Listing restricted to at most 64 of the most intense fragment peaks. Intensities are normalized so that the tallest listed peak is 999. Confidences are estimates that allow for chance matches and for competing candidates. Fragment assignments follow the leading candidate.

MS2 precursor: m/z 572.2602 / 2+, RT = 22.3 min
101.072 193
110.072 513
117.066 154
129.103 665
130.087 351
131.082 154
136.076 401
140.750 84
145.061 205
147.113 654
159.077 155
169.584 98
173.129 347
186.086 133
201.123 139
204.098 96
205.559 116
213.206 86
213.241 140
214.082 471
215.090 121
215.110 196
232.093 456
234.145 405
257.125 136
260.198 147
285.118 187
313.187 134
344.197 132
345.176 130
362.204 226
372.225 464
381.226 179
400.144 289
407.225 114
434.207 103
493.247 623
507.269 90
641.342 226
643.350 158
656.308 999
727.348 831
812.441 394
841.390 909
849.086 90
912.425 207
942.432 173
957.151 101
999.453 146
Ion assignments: 147.113 = y1 +K | 234.145 = y2 +S | 362.204 = y3 +Q | 493.247 = y4 +M | 656.308 = y5 +Y | 727.348 = y6 +A | 841.390 = y7 +N | 912.425 = y8 +A | 999.453 = y9 +S | 145.061 = b2 +SG | 232.093 = b3 +S | 129.103 = y1-H2O | 130.087 = y1-NH3 | 344.197 = y3-H2O | 345.176 = y3-NH3 | 214.082 = b3-H2O | 285.118 = b4-H2O | 400.144 = b5-NH3 | 117.066 = a2 | 204.098 = a3 | 131.082 = int. SA-CO | 159.077 = int. SA | 186.086 = int. AN | 257.125 = int. ANA | 101.072 = imm(Q) | 136.076 = imm(Y)
ID: SGSANAYMQSK
Confidence: almost certain
Could also be: nothing close
Mass error: +2.8 ppm
Share of listed intensity explained: 69%
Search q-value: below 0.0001
From protein: A-type voltage-gated potassium channel KCND2 (Kcnd2, Q9Z0V2)
Protein positions: 438-448
Taxon: Mus musculus

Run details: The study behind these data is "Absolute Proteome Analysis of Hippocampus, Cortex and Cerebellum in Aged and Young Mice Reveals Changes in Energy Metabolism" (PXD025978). Origin (species): Mus musculus. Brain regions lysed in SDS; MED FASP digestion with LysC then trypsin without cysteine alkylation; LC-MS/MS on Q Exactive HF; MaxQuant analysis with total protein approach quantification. Conditions of this sample: strain: C57BL/10J; extract: SDS lysate, MED FASP LysC and trypsin digest. Proteolysis: trypsin. MS2 spectra: HCD, acquired on Q Exactive HF.